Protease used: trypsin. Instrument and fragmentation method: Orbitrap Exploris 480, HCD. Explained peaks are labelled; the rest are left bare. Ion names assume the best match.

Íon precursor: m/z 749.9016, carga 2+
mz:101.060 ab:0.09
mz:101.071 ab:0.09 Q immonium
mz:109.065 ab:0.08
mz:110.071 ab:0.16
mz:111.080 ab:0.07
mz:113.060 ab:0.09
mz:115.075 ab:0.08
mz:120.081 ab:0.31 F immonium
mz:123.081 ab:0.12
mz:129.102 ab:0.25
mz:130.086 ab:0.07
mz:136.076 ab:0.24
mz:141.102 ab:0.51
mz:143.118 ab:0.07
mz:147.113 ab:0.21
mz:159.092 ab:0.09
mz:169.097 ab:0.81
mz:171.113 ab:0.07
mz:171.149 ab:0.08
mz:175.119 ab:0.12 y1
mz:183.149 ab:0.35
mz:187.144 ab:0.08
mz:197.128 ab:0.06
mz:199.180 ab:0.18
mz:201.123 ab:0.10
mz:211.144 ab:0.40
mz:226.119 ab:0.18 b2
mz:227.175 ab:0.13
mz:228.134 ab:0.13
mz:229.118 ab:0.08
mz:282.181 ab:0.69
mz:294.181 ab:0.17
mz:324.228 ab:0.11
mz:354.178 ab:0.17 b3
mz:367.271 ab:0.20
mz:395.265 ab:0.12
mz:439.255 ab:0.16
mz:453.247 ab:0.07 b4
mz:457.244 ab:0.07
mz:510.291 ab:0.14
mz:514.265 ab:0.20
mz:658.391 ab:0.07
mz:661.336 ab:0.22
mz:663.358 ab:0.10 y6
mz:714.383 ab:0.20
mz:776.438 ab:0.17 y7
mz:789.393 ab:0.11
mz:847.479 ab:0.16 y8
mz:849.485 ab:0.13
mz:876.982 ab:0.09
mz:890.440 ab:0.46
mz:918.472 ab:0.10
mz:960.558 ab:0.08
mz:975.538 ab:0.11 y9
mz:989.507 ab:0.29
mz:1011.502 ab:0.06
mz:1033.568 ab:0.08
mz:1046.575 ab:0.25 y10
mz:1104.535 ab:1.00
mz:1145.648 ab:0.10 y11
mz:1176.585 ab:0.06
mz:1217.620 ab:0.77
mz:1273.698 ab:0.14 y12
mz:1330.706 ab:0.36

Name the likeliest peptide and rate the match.
PQQVAQAIAFAQAR
Match confidence: fairly high

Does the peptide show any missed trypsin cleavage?
The peptide contains none.

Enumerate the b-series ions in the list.
b2, b3 and b4.

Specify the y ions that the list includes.
y1, y6, y7, y8, y9, y10, y11 and y12.